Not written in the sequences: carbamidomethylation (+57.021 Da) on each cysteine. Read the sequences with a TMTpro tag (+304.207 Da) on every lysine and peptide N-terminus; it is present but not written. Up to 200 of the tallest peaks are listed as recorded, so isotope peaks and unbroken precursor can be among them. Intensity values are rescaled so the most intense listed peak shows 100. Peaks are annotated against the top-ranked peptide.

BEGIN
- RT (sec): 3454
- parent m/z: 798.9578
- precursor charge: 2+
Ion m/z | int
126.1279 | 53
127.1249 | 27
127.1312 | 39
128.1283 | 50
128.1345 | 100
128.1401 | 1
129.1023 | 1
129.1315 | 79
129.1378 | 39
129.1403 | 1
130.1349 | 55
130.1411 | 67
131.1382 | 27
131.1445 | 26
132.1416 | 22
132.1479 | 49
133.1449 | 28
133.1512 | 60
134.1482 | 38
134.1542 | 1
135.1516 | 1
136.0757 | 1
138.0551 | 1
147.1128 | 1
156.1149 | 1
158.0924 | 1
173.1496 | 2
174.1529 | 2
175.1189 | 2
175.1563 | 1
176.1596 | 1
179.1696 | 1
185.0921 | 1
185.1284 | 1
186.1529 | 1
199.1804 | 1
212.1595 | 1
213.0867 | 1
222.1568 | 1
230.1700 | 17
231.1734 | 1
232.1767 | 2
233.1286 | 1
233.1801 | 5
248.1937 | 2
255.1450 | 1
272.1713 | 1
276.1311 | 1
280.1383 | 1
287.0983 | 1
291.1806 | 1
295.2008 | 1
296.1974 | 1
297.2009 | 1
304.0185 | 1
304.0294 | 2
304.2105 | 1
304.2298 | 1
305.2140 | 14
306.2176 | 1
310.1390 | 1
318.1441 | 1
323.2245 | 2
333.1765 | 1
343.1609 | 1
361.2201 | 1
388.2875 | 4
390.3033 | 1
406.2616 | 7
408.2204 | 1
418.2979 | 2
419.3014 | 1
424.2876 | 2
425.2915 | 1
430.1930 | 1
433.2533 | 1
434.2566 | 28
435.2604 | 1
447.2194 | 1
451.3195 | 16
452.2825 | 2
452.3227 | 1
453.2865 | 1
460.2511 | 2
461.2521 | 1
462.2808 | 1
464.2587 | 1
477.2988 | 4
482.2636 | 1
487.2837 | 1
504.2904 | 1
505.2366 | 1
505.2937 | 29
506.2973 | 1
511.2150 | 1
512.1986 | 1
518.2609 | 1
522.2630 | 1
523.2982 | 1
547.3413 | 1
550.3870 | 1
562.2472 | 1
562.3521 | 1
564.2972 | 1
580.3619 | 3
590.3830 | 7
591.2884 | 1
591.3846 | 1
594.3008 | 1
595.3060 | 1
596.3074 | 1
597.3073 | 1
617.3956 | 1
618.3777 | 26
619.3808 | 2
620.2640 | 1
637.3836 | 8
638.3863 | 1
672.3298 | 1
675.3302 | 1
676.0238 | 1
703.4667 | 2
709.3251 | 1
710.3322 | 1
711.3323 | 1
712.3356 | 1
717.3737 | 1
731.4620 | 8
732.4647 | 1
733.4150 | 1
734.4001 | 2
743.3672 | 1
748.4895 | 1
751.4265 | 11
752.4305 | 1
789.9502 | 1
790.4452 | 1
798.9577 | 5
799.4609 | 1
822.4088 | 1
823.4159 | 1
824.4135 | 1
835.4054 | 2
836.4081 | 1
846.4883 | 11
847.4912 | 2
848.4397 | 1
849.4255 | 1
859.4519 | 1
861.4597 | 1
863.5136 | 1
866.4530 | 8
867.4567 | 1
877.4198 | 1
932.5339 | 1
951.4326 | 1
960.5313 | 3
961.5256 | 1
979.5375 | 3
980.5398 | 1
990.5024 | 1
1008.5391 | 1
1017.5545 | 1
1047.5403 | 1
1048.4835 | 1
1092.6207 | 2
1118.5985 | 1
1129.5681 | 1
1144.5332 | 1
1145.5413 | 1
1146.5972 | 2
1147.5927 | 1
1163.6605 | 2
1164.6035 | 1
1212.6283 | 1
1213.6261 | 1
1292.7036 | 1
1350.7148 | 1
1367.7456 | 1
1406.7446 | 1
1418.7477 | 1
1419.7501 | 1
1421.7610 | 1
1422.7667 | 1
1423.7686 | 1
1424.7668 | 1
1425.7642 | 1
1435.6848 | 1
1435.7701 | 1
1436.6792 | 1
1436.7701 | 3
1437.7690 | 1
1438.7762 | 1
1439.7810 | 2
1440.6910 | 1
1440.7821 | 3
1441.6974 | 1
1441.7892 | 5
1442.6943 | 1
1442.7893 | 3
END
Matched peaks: y1 at 451.3195, y2 at 580.3619, y3 at 637.3836, y4 at 751.4265, y5 at 866.4530, y6 at 979.5375, y7 at 1092.6207, y8 at 1163.6605, b1 at 434.2566, b2 at 505.2937, b3 at 618.3777, b4 at 731.4620, b5 at 846.4883, b6 at 960.5313, b7 at 1017.5545, b8 at 1146.5972, y2-18 at 562.3521, y4-18 at 733.4150, y4-17 at 734.4001, y5-18 at 848.4397, y5-17 at 849.4255, b2-18 at 487.2837, b8-17 at 1129.5681, a1 at 406.2616, a2 at 477.2988, a3 at 590.3830, a4 at 703.4667, a6 at 932.5339, a8 at 1118.5985, prec-18^2 at 789.9502, prec-17^2 at 790.4452, prec^2 at 798.9577, internal-AL at 185.1284, internal-DNG at 287.0983, internal-IDN at 343.1609, whole tag at 305.2140, reporter ion at 126.1279, reporter ion at 127.1249, reporter ion at 127.1312, reporter ion at 128.1283, reporter ion at 128.1345, reporter ion at 128.1401, reporter ion at 129.1315, reporter ion at 129.1378, reporter ion at 129.1403, reporter ion at 130.1349, reporter ion at 130.1411, reporter ion at 131.1382, reporter ion at 131.1445, reporter ion at 132.1416, reporter ion at 132.1479, reporter ion at 133.1449, reporter ion at 133.1512, reporter ion at 134.1482, reporter ion at 134.1542, reporter ion at 135.1516, whole tag 13C at 306.2176, b1 13C at 435.2604, y1 13C at 452.3227, b2 13C at 506.2973, a3 13C at 591.3846, b3 13C at 619.3808, y3 13C at 638.3863, b4 13C at 732.4647, y4 13C at 752.4305, prec^2 13C at 799.4609, b5 13C at 847.4912, y5 13C at 867.4567, y6 13C at 980.5398, b8 13C at 1147.5927
Suggested sequence: EALIDNGEK
Probability: 99%
Calculated monoisotopic mass: 1595.9016 Da; Mass error: -0.3 ppm; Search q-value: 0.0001

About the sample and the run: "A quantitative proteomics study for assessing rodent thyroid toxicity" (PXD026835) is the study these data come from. Biological source: Rattus norvegicus. The sample: strain: Wistar (RjHan:WI), male; material: liver; fraction: 2. The protease used was trypsin. Instrument: Q Exactive HF; fragmentation: HCD.